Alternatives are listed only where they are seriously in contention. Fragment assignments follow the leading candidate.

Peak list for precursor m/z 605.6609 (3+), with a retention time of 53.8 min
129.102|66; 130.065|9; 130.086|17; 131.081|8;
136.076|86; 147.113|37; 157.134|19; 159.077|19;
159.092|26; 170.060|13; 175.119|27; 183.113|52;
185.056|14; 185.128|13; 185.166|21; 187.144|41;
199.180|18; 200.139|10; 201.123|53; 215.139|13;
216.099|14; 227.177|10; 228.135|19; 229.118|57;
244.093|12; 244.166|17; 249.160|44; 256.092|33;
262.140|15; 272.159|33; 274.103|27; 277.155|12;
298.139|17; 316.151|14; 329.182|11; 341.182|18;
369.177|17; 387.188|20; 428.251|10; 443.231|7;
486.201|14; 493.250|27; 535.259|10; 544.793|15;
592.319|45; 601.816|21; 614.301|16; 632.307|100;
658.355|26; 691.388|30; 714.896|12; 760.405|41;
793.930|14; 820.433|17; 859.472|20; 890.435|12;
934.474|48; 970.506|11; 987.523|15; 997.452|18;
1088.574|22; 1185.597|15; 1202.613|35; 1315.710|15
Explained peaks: 147.113 y1 +K; 262.140 y2 +D; 535.259 y4 +C(cam)L; 632.307 y5 +P; 760.405 y6 +K; 859.472 y7 +V; 987.523 y8 +Q; 1088.574 y9 +T; 544.793 y9^2; 1202.613 y10 +N; 601.816 y10^2; 1315.710 y11 +L; 658.355 y11^2; 714.896 y12^2 +L; 793.930 y14^2 +SA; 229.118 b2 +LD; 316.151 b3 +S; 387.188 b4 +A; 129.102 y1-H2O; 130.086 y1-NH3; 614.301 y5-H2O; 970.506 y8-NH3; 1185.597 y10-NH3; 298.139 b3-H2O; 369.177 b4-H2O; 201.123 a2; 131.081 internal-SA-CO; 157.134 internal-AL-CO; 159.077 internal-SA; 185.128 internal-AL; 199.180 internal-LL-CO; 200.139 internal-LN-CO; 216.099 internal-NT; 227.177 internal-LL; 228.135 internal-LN; 256.092 internal-DSA-H2O; 272.159 internal-SAL; 274.103 internal-DSA; 329.182 internal-LNT; 486.201 internal-PC(cam)LD
Hits:
* LDSALLNTQVKPC(cam)LDK [near certain]
Mods: carbamidomethylation on C13
Elemental formula: C78H135N21O26S
Precursor error: +0.0 ppm
Cleavages seen: 13 of 15
Species: Dreissena polymorpha
Observed mass: 1813.961 Da
Residues whose order the peaks leave open: L1-D2, C13-L14

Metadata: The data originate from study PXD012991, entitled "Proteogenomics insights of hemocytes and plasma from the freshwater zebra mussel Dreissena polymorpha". The sample originates from Dreissena polymorpha. Cleavage enzyme: trypsin. Source instrument: Q Exactive.